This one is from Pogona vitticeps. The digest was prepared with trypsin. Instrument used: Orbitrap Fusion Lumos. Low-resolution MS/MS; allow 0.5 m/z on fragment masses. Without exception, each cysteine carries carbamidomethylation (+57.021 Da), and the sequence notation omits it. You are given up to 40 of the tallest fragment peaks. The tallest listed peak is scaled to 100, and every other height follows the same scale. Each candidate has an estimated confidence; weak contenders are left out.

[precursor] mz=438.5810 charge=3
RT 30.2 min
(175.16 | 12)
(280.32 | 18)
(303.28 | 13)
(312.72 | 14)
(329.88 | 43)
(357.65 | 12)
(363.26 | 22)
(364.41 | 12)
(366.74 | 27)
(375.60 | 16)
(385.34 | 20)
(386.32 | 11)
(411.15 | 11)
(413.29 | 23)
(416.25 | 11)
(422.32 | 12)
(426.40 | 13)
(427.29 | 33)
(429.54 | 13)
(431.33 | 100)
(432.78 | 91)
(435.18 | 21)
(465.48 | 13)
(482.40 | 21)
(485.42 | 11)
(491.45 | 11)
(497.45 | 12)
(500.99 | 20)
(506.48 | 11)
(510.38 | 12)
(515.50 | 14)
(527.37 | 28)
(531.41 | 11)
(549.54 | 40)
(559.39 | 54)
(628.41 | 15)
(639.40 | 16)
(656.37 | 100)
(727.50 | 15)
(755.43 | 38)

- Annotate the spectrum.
  y_1	175.16
y_2	303.28
y_3	431.33
y_4	559.39
y_4(2+)	280.32
y_5(2+)	329.88
y_8(2+)	515.50
b_4	527.37
b_5	656.37
b_6	755.43
y_3-18	413.29
b_8-18(2+)	497.45
b_8(2+) or y_8-18(2+)	506.48
p-18(3+)	432.78

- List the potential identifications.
  QRLEEVKQQR - 99%

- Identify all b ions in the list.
  b4, b5 and b6.